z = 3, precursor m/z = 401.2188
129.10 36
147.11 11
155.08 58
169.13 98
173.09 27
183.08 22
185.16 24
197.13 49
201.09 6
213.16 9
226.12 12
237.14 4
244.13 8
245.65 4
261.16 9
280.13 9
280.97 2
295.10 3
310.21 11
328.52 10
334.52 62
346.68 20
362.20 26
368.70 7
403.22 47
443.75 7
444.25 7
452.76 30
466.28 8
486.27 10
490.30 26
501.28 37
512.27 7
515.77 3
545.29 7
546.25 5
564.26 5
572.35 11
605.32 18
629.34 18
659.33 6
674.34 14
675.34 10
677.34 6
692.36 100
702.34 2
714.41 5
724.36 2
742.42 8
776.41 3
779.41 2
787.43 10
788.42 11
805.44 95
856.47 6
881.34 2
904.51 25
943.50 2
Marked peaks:
y1: 147.11
y2: 261.16
y3: 362.20
y4: 490.30
y4++: 245.65
y5: 605.32
y6: 692.36
y6++: 346.68
y7: 805.44
y7++: 403.22
y8: 904.51
y8++: 452.76
y9++: 501.28
y9+++: 334.52
b2: 201.09
y1-H2O: 129.10
y2-NH3: 244.13
y4-NH3++: 237.14
y6-H2O: 674.34
y6-NH3: 675.34
y7-H2O: 787.43
y7-NH3: 788.42
y8-H2O++: 443.75
y8-NH3++: 444.25
b2-H2O: 183.08
b3-H2O: 280.13
a2: 173.09
PV-CO internal: 169.13
VL-CO internal: 185.16
PV internal: 197.13
VL internal: 213.16
PVL internal: 310.21
PVLSD internal: 512.27
Interpretation: EAPVLSDKTNK (99%)
Mods: none | Elemental formula: C51H88N14O19 | Calculated mass: 1200.6350 Da | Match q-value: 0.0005 | Neutral mass: 1200.635 Da
Probable second peptide in the scan: ATSSNIYYRK (3+), giving y3 466.28, y4 629.34, y5 742.42, y6 856.47, y7 943.50

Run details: The biological material was derived from Spironucleus salmonicida. The sample: extract: native anti-HA co-immunoprecipitation eluate. Enzyme: trypsin. The experiment used Orbitrap Fusion Lumos as its mass spectrometer.